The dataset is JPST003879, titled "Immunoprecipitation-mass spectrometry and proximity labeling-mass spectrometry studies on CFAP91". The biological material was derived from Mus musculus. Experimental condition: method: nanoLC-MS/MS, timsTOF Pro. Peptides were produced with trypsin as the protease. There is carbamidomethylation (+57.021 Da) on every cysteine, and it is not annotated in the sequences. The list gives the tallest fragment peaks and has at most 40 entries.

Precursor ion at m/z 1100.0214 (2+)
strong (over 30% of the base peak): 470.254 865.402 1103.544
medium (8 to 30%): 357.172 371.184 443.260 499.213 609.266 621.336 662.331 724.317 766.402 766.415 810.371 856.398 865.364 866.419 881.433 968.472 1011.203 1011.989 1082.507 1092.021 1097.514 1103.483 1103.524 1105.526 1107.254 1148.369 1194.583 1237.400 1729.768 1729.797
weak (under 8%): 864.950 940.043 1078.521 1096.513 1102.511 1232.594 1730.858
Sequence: AVEGIPAQDSQPENTSAELSR 90%
Modifications: none | Elemental formula: C90H147N27O37 | Calculated monoisotopic mass: 2198.0451 Da | Precursor error: -7.7 ppm | Explained intensity: 43%
Explained peaks: 357.172 -> b4, 470.254 -> b5, 499.213 -> int PAQDS, 766.415 -> b8, 856.398 -> y16-H2O(2+), 865.402 -> y16(2+), 881.433 -> b9, 968.472 -> b10, 1078.521 -> b11-H2O, 1096.513 -> b11, 1103.524 -> y10, 1729.797 -> y16